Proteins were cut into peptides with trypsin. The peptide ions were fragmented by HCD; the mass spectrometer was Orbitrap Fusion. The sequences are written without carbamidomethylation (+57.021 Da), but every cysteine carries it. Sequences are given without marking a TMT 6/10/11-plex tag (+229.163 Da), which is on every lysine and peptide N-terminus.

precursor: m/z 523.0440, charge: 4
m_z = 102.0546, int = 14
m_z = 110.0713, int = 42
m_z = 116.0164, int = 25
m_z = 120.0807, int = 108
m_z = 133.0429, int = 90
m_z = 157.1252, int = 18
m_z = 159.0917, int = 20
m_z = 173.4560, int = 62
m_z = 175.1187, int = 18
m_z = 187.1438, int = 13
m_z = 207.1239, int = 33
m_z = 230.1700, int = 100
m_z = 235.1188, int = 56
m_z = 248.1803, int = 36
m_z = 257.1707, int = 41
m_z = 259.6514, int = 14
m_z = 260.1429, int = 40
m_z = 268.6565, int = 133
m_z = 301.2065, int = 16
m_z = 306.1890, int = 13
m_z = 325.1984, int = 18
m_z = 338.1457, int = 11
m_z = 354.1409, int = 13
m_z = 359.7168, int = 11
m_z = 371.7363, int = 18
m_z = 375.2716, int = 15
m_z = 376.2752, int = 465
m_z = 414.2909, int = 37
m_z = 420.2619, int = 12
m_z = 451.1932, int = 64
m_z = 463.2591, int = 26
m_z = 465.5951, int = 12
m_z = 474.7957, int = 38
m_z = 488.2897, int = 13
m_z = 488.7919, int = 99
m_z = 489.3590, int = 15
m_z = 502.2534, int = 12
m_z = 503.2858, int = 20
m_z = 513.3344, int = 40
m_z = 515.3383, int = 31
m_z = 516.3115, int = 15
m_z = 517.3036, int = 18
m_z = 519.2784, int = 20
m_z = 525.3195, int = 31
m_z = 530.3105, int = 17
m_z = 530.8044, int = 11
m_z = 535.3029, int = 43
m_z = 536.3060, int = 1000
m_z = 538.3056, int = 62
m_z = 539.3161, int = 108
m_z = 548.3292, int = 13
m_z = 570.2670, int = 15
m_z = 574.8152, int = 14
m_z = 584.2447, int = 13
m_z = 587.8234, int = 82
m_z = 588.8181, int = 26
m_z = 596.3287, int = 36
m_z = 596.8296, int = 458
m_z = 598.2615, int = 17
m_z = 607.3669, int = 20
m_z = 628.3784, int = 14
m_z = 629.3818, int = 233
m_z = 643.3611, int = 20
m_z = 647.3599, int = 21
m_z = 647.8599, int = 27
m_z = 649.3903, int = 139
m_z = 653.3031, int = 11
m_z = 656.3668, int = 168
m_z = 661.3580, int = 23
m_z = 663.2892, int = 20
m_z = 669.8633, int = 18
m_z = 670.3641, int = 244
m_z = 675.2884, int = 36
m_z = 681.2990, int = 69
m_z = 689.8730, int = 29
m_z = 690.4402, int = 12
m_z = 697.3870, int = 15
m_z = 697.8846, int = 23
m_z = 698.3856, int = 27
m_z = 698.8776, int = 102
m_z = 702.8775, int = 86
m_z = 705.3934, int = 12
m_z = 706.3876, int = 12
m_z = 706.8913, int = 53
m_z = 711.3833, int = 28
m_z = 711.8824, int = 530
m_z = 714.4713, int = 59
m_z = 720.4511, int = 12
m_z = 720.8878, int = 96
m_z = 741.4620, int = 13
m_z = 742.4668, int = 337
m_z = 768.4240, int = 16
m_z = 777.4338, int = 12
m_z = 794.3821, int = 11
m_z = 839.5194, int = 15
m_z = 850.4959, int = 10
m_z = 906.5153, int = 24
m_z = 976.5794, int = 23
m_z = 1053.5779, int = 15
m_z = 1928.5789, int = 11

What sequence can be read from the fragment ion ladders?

The precursor appears at m/z 523.0440 with charge 4+; its neutral mass is 2088.147 Da.

y series read C-terminus first; origin at water plus a proton (19.018):
y1 376.2752: +357.2574 = K(+229.16)
y2 536.3060: +160.0308 = C(+57.02)
y3 649.3903: +113.0843 = L/I
Delta (MH+ - last y): 1439.76 = a stretch of undetermined residues

b fragments, read from the N-terminus, starting with one proton (1.007):
b1 301.2065: +300.1992 = A with the terminal +229.16
b2 414.2909: +113.0844 = L/I
b3 515.3383: +101.0474 = T
b4 629.3818: +114.0435 = N
b5 742.4668: +113.0850 = L/I
b6 839.5194: +97.0526 = P
b7 976.5794: +137.0600 = H

b 976.5794 plus y 649.3903 differs from the neutral mass plus two protons by 464.19 = a stretch of undetermined residues

Putting the steps together: ALTNLPH<gap 464.19>LCK. This is not a full sequence. I and L are not distinguished.

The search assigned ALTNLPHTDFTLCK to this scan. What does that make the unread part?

TDFT weighs 464.191, for the gap of 464.19.
Calculated mass 2088.144 Da; observed 2088.147 Da.

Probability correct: 0.99
What each peak is: y1 at 376.2752, y2 at 536.3060, y2++ at 268.6565, y3 at 649.3903, y3++ at 325.1984, b1 at 301.2065, b2 at 414.2909, b3 at 515.3383, b4 at 629.3818, b5 at 742.4668, b6 at 839.5194, b7 at 976.5794, b7++ at 488.7919, b8++ at 539.3161, b9++ at 596.8296, b10++ at 670.3641, b11++ at 720.8878, b12++ at 777.4338, y2-NH3 at 519.2784, y2-NH3++ at 260.1429, b8-H2O++ at 530.3105, b8-NH3++ at 530.8044, b9-H2O++ at 587.8234, b10-H2O++ at 661.3580, b11-H2O++ at 711.8824, b12-H2O++ at 768.4240, a5 at 714.4713, internal-PH-CO at 207.1239, internal-PH at 235.1188, internal-HTD at 354.1409, internal-PHTD at 451.1932, internal-PHTDF at 598.2615, imm H at 110.0713, imm F at 120.0807, imm C(cam) at 133.0429, cleaved tag at 230.1700